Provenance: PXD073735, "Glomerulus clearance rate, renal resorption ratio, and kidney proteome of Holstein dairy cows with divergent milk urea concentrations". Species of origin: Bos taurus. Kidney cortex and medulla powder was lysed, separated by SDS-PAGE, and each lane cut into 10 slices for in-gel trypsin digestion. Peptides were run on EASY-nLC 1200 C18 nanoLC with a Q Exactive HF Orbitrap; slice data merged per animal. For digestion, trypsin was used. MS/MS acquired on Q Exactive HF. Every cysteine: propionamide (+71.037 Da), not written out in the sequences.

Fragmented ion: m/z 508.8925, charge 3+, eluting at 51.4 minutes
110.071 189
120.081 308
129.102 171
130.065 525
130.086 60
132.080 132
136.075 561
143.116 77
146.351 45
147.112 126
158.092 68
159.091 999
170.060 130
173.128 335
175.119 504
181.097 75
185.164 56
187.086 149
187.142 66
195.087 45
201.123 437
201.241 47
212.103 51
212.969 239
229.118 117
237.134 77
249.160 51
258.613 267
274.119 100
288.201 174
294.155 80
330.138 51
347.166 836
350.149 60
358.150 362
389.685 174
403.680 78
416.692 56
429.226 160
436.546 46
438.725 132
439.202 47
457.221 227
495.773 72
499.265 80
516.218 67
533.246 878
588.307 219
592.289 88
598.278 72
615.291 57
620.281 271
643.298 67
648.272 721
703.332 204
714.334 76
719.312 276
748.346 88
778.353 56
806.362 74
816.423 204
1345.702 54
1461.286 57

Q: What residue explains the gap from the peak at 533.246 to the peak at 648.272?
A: The observed gap, 115.026, agrees with the residue mass of aspartate (D), 115.027.

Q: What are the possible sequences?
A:
1. YGHVYWADWGDR: very strong

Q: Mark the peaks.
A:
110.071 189 H immonium
120.081 308 ?
129.102 171 ?
130.065 525 ?
130.086 60 ?
132.080 132 ?
136.075 561 Y immonium
143.116 77 ?
146.351 45 ?
147.112 126 ?
158.092 68 y1-NH3
159.091 999 W immonium
170.060 130 ?
173.128 335 ?
175.119 504 y1
181.097 75 ?
185.164 56 ?
187.086 149 ?
187.142 66 ?
195.087 45 int. GH
201.123 437 ?
201.241 47 ?
212.103 51 ?
212.969 239 ?
229.118 117 ?
237.134 77 int. HV
249.160 51 ?
258.613 267 y4-NH3²⁺
274.119 100 ?
288.201 174 ?
294.155 80 int. GHV
330.138 51 y3-NH3
347.166 836 y3
350.149 60 int. YW
358.150 362 b3
389.685 174 ?
403.680 78 b6²⁺
416.692 56 ?
429.226 160 a4
436.546 46 ?
438.725 132 ?
439.202 47 b7²⁺
457.221 227 b4
495.773 72 ?
499.265 80 ?
516.218 67 y4-NH3
533.246 878 y4
588.307 219 ?
592.289 88 a5
598.278 72 ?
615.291 57 ?
620.281 271 b5
643.298 67 ?
648.272 721 y5
703.332 204 ?
714.334 76 ?
719.312 276 y6
748.346 88 ?
778.353 56 ?
806.362 74 b6
816.423 204 ?
1345.702 54 ?
1461.286 57 ?

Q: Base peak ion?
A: Ion W immonium is the peak at m/z 159.091: the immonium ion of tryptophan.